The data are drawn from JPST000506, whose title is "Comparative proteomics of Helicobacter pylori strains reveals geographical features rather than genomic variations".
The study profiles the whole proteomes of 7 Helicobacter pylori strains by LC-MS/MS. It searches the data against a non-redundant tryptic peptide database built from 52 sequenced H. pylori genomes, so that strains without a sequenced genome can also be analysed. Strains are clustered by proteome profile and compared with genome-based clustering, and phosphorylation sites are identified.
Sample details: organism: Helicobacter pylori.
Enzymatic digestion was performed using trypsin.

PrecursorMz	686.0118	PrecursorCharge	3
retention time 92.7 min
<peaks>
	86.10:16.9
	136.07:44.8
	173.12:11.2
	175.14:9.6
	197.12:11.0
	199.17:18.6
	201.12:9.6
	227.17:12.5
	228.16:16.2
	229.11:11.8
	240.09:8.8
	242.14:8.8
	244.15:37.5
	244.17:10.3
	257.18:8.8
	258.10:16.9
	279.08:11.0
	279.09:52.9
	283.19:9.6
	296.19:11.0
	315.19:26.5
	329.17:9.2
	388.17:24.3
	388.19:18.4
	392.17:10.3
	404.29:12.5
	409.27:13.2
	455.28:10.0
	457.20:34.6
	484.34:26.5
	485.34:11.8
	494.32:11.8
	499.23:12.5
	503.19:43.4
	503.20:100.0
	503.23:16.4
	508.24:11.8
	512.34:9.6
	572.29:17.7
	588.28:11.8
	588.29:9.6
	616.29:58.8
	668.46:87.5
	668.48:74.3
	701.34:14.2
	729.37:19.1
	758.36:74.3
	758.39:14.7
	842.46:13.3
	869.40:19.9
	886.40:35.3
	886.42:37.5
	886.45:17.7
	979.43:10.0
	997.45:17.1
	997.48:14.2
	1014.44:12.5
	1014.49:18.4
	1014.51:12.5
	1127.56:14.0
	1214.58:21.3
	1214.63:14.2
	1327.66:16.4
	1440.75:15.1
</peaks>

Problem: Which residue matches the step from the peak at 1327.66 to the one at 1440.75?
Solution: Observed difference: 113.09. Matching residue: leucine or isoleucine (L/I). Residue mass: 113.08.

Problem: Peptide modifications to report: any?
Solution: Yes. What should be reported: cyclisation to pyroglutamate on the N-terminus.

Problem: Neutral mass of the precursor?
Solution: It is 2055.014 Da, since (m/z − 1.00728) × 3 gives that value.

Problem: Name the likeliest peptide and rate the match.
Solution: (pyro)-QLYDLLLSIQQGEQEAPK, probability 99%

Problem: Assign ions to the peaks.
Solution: y2 244.17, b3 388.19, y9-17^2 499.23, b4 503.20, y5 572.29, a5 588.29, b5 616.29, y6 701.34, b6 729.37, y7 758.36, b7 842.46, y8-17 869.40, y8 886.42, y9-17 997.45, y9 1014.49, y10 1127.56, y11 1214.58, y12 1327.66, y13 1440.75

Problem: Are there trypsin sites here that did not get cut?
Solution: The peptide contains none.

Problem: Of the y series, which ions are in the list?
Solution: y2, y5, y6, y7, y8, y9, y10, y11, y12 and y13.

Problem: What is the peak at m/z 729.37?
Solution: That's b6 at m/z 729.37, in other words the first 6 residues (QLYDLL), charge 1+.

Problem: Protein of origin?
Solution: Branched-chain-amino-acid aminotransferase (ilvE, Q9ZJF1, Helicobacter pylori), residues 316 to 333.